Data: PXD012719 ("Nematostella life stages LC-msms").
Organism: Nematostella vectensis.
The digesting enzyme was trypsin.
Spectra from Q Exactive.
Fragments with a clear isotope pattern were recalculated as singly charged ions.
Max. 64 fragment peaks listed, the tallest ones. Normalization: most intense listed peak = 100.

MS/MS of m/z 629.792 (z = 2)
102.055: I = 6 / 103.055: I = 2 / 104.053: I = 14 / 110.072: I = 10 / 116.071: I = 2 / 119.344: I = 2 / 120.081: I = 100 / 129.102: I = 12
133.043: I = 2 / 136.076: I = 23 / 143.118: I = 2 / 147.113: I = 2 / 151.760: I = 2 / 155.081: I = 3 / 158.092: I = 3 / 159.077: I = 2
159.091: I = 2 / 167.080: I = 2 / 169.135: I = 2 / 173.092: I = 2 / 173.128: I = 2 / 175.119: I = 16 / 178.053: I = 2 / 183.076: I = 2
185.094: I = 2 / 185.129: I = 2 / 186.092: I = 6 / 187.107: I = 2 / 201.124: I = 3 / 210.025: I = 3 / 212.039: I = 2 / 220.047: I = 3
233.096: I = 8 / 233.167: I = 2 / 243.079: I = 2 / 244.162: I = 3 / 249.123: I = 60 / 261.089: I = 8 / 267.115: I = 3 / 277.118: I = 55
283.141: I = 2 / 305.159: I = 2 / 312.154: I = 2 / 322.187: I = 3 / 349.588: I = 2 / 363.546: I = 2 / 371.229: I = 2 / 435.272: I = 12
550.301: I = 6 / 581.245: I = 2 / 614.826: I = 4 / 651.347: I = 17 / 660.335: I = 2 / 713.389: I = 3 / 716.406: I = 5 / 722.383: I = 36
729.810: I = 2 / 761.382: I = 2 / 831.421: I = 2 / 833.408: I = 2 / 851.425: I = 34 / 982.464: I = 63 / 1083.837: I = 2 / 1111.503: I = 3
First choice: FEMEATDLFR
ID confidence: near certain, 99%
Modifications: none
Chemical formula: C56H83N13O18S
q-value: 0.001
Organism: Nematostella vectensis
Observed mass: 1257.569 Da
Cleavage: one end was not made by the enzyme
Identified fragments:
y1 175.12
y2 322.19
y3 435.27
y4 550.30
y5 651.35
y6 722.38
y7 851.43
y8 982.46
y9 1111.50
b2 277.12
y1-17 158.09
y2-17 305.16
y7-18 833.41
a2 249.12
int. AT-18 155.08
int. AT 173.09
int. EM-28 233.10
int. EM-18 243.08
int. EM 261.09
immonium E 102.06
immonium M 104.05
immonium F 120.08